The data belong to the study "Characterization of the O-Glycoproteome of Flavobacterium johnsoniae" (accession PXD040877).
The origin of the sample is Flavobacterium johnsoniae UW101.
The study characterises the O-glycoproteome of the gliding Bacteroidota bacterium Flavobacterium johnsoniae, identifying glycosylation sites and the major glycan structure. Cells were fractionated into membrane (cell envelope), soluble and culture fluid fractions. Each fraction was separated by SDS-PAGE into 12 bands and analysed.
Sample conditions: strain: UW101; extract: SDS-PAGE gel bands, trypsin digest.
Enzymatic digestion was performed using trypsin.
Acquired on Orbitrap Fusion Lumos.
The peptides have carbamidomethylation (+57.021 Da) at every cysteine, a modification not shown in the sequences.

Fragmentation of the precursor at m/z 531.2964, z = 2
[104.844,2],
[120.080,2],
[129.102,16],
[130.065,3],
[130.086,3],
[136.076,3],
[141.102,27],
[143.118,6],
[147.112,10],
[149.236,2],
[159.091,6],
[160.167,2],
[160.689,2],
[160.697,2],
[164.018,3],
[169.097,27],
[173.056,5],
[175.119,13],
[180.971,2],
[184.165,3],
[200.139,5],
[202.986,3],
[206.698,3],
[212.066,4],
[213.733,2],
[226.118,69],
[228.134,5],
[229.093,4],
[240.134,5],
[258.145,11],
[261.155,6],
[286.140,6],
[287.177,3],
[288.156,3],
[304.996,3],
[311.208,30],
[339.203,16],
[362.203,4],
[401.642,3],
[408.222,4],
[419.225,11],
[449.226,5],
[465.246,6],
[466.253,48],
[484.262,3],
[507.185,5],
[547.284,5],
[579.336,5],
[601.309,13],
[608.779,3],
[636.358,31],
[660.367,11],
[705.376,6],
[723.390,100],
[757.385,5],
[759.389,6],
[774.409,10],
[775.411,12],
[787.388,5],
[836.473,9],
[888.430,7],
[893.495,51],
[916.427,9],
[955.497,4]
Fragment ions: y1+ (175.119) | y4+ (466.253) | y5+ (579.336) | y6+ (636.358) | y7+ (723.390) | y8+ (836.473) | y9+ (893.495) | b2+ (169.097) | b3+ (226.118) | b4+ (339.203) | y4-NH3+ (449.226) | y7-H2O+ (705.376) | b5-H2O+ (408.222) | b6-H2O+ (465.246) | a2+ (141.102) | a4+ (311.208) | int. GIS-H2O (240.134) | int. GIS (258.145)
Matches:
* (+26)-AAGISGLPGHR (probable)
Mods: an acetaldehyde adduct on the N-terminus | Monoisotopic mass: 1060.5778 Da | Error: +0.4 ppm | Matched intensity: 66% | Bonds covered: 7 of 10 | From protein: Phosphoserine aminotransferase (serC, A5FH28) | Protein positions: 314-324 | Observed mass: 1060.578 Da | Residues the ladder does not order: A1-A2, P8-H10